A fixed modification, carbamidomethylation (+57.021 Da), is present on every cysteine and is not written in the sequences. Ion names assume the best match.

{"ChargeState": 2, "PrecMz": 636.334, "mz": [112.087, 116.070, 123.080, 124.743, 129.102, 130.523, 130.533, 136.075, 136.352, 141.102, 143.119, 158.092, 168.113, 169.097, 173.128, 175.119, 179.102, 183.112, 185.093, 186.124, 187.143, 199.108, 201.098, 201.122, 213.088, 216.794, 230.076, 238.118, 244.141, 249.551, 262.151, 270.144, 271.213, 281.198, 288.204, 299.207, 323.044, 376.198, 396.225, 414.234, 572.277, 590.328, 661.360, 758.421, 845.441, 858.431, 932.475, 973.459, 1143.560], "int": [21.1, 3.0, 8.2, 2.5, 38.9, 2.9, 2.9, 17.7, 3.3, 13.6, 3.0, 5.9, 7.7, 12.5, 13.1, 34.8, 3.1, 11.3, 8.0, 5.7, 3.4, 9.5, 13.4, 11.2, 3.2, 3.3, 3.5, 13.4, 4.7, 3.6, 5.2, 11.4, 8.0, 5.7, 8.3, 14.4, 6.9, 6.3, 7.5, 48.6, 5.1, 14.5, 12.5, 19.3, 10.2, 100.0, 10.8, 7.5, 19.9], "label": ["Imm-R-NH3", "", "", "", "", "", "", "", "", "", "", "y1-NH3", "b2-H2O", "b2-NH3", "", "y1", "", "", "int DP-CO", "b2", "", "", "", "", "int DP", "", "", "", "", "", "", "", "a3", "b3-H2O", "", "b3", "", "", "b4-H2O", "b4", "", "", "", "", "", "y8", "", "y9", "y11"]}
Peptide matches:
1. KGIDPEEVSAAR (0.90)
PTMs: none | Monoisotopic mass: 1270.6517 Da | Backbone bonds with an ion: 5 of 11 | Measured neutral mass: 1270.653 Da

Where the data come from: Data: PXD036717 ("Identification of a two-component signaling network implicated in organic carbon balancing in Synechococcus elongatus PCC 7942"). The biological source of the sample is Synechococcus elongatus PCC 7942 = FACHB-805. Sample conditions: strain: PCC 7942; material: cells; genotype: sucrose export strain (CscB-SPS); extract: streptavidin-enriched biotinylated proteins; comparison: ManS-APEX2 bait versus parent strain without fusion. Peptides were produced with trypsin as the protease. Measured on Q Exactive. Fragment peaks have been charge-reduced to 1+ wherever their charge could be determined.